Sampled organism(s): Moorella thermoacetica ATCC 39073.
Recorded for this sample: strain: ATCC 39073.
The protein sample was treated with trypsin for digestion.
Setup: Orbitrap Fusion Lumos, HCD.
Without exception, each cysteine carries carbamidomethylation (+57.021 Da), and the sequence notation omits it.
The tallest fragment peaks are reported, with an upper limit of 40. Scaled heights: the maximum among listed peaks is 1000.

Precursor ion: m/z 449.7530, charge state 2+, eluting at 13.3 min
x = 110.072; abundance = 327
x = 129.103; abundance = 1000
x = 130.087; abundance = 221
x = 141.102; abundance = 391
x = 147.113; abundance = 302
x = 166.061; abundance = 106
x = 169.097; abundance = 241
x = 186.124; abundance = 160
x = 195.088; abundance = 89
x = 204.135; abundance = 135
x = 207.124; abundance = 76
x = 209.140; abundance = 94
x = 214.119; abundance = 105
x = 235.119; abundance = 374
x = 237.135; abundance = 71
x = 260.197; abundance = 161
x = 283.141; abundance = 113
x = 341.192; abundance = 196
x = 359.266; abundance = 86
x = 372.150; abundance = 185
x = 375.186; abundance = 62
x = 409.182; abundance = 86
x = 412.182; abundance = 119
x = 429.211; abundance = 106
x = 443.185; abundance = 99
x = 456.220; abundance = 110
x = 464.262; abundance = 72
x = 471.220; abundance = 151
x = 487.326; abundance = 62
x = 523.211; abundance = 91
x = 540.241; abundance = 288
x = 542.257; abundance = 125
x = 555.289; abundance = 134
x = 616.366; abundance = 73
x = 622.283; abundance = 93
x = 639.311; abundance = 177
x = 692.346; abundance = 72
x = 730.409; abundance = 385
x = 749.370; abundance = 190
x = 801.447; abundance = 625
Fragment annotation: 147.11 is y1, 260.20 is y2, 359.27 is y3, 487.33 is y4, 616.37 is y5, 730.41 is y6, 801.45 is y7, 169.10 is b2, 283.14 is b3, 412.18 is b4, 540.24 is b5, 639.31 is b6, 129.10 is y1-H2O, 130.09 is y1-NH3, 523.21 is b5-NH3, 622.28 is b6-NH3, 141.10 is a2, 372.15 is int(NEQ), 471.22 is int(NEQV)
Sequence: PANEQVIK (0.99)
Monoisotopic mass: 897.4920 Da; Mass error: -0.6 ppm; Intensity explained: 63%; Bonds covered: 7 of 7; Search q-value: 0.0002; Species: Moorella thermoacetica; Order not shown by the fragments: none